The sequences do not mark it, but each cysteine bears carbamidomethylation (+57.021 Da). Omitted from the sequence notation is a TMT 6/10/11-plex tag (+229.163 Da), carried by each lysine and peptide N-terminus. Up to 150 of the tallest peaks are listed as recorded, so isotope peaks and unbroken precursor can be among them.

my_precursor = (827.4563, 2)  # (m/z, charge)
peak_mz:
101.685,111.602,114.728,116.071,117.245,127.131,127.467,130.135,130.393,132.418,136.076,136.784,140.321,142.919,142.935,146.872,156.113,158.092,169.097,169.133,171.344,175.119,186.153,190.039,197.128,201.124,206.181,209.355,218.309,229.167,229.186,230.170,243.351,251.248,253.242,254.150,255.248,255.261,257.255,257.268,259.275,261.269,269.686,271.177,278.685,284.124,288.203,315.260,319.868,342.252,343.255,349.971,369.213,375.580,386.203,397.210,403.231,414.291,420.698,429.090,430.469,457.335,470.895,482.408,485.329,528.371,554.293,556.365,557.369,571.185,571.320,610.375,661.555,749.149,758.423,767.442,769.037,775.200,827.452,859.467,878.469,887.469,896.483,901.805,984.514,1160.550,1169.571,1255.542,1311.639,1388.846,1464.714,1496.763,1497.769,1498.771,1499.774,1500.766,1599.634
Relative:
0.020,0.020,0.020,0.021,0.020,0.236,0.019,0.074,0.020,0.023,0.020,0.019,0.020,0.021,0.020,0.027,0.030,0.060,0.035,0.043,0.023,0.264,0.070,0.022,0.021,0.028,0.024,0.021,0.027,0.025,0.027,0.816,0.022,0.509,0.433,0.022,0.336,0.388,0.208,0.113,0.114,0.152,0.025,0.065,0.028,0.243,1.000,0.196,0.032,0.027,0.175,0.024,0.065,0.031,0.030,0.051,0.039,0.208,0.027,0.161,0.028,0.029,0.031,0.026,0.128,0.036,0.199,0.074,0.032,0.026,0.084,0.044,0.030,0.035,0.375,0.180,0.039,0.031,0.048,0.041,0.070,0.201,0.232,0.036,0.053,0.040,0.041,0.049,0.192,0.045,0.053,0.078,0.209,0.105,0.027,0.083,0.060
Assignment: IAAASDEPVPADLR [near certain]
PTMs: only the fixed ones
Chemical formula: C69[13C]4H121N18[15N]O24
Error: +2.7 ppm
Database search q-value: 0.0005
Protein: long-chain-fatty-acid--CoA ligase (A0A3Q2E6S1)
Observed mass: 1652.898 Da
Residues whose order the peaks leave open: S5-D6, P10-A11
Annotation: 175.119 y1+, 288.203 y2+, 403.231 y3+, 571.320 y5+, 767.442 y7+, 896.483 y8+, 1169.571 y11+, 343.255 b1+, 414.291 b2+, 485.329 b3+, 556.365 b4+, 758.423 b6+, 887.469 b7+, 984.514 b8+, 158.092 y1-NH3+, 271.177 y2-NH3+, 386.203 y3-NH3+, 554.293 y5-NH3+, 878.469 y8-H2O+, 315.260 a1+, 457.335 a3+, 528.371 a4+, 859.467 a7+, 827.452 precursor++, 169.097 internal PA, 169.133 internal PV-CO, 197.128 internal PV, 284.124 internal PAD, 397.210 internal PADL, 230.170 whole tag, 127.131 reporter ion, 130.135 reporter ion, 557.369 b4+ isotope

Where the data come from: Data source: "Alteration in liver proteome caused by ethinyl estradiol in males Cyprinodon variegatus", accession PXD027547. Taxon: Cyprinodon variegatus. Experimental condition: run type: fraction series; material: liver; sex: male; TMT mix: 5 ethinyl estradiol 100 ng/L pools and 5 solvent control (DMSO) pools; time: 7 days exposure. Proteolysis: trypsin. MS instrument: LTQ Orbitrap Elite.